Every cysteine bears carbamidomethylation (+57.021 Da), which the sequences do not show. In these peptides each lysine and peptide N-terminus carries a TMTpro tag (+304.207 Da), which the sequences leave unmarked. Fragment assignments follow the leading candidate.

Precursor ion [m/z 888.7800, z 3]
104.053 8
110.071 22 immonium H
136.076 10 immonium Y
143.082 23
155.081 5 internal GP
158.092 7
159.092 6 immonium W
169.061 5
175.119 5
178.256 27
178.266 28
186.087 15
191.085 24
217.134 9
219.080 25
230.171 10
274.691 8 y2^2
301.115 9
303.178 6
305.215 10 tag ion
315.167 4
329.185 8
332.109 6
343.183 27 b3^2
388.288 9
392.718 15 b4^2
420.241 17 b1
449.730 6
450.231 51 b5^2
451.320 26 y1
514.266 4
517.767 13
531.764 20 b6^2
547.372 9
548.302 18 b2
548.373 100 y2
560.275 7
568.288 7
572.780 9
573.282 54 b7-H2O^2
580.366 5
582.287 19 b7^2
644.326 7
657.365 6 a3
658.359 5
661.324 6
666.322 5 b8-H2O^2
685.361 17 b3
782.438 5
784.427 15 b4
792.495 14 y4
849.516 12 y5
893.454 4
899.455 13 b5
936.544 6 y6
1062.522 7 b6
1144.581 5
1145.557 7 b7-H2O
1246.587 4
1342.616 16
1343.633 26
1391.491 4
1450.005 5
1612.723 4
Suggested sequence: DQHVDYTWYESSGPFPK 0.99
PTMs: only the fixed ones | Formula: C111[13C]14H176N24[15N]4O36 | Theoretical neutral mass: 2663.3153 Da | Explained intensity: 57% | Protein match: CD48 antigen (Cd48, P18181) | Measured neutral mass: 2663.318 Da | Order not fixed by the main ion series: W8-S11, P14-F15

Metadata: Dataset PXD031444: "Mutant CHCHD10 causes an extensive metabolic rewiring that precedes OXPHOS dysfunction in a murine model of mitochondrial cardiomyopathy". Organism of origin: Mus musculus. Sample details: material: heart. Cleaved with trypsin. Fragmentation was carried out by HCD, with Orbitrap Fusion Lumos as the instrument.